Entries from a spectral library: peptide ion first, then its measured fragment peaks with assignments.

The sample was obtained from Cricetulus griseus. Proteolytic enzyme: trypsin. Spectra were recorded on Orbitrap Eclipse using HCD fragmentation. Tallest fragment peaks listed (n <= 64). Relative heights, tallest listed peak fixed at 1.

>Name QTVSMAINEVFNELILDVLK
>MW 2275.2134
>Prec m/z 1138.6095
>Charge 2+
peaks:
[159.092,0.216]
[175.444,0.142]
[185.128,0.163] [int. AI]
[190.026,0.137]
[230.113,0.253] [b2+]
[294.145,0.149]
[311.170,0.234] [b3-H2O+]
[342.994,0.152]
[399.185,0.210] [b4-NH3+]
[416.212,0.240] [b4+]
[474.289,0.360] [y4+]
[512.218,0.298]
[587.380,0.410] [y5+]
[600.278,0.264] [b6-H2O+]
[601.265,0.438] [b6-NH3+]
[632.256,0.167]
[756.352,0.372]
[813.543,0.227] [y7+]
[912.465,0.196]
[949.432,0.314]
[1100.526,0.349]
[1129.595,0.263]
[1130.091,0.446] [parent-NH3++]
[1203.695,0.599] [y10+]
[1229.571,0.514]
[1302.766,0.438] [y11+]
[1328.645,1.000]
[1427.716,0.558]
[1431.807,0.364] [y12+]
[1545.854,0.945] [y13+]
[1590.768,0.297]
[1658.935,0.424] [y14+]
[1719.839,0.369]
[1730.012,0.385]
[1730.965,0.265]
[1861.009,0.216] [y16+]
[1948.051,0.422] [y17+]
//
Match confidence: 99%

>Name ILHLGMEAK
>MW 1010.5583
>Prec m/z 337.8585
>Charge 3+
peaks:
[110.071,0.141] [imm(H)]
[120.080,0.409]
[129.102,0.706] [y1-H2O+]
[130.086,0.122] [y1-NH3+]
[136.075,0.135]
[147.112,0.162] [y1+]
[157.133,0.735]
[158.092,0.036]
[166.060,0.077]
[166.085,0.044]
[175.118,0.274]
[183.148,0.060]
[185.128,0.200]
[199.180,0.108] [a2+]
[215.097,0.060]
[218.151,0.093] [y2+]
[223.155,0.068]
[229.660,0.037]
[230.160,0.053] [b4-H2O++]
[233.164,0.072]
[234.123,0.052]
[242.187,0.038]
[251.150,0.224]
[255.145,0.121]
[272.170,0.146]
[288.168,0.049]
[288.204,0.041]
[311.188,0.034]
[312.177,0.037]
[321.155,0.032]
[329.187,0.074]
[331.687,0.038]
[343.207,0.193]
[360.221,0.041]
[364.233,0.088] [b3+]
[367.206,0.047]
[384.724,0.034]
[385.722,0.048]
[390.257,0.033]
[393.201,0.208] [y7++]
[394.239,0.114]
[401.285,0.034]
[402.226,0.035]
[403.221,0.035]
[409.231,0.147]
[410.233,0.185]
[432.229,0.043]
[446.271,0.068]
[447.276,0.098]
[449.744,0.098] [y8++]
[450.775,0.040]
[490.275,1.000]
[523.318,0.040]
[530.327,0.035]
[535.250,0.095] [y5+]
[560.355,0.064]
[578.309,0.038]
[603.355,0.041]
[620.366,0.093]
[621.373,0.113]
[648.337,0.193] [y6+]
[659.369,0.221]
[681.337,0.034]
[787.464,0.051]
//
Match confidence: 99%